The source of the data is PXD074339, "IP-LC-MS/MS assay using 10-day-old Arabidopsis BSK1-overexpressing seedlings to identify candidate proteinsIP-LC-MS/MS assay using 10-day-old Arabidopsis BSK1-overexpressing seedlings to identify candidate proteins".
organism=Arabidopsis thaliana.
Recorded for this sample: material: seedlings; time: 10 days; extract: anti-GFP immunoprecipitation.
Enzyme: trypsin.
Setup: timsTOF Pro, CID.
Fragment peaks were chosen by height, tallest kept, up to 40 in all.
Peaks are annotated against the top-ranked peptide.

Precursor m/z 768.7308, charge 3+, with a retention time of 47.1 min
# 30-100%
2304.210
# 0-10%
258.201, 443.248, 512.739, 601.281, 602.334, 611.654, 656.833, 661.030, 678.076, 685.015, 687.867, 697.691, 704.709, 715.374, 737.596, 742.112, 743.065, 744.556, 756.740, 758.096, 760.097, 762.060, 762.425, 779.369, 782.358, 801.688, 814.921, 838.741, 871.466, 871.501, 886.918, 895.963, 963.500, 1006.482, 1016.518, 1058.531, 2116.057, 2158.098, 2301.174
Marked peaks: 656.833 [b12^2], 814.921 [y14^2], 871.466 [y15^2], 1006.482 [b18-H2O^2], 2158.098 [b19]
Top candidate: SAFEKLESIYGSFEKPSEKK - 60% or something else - 40%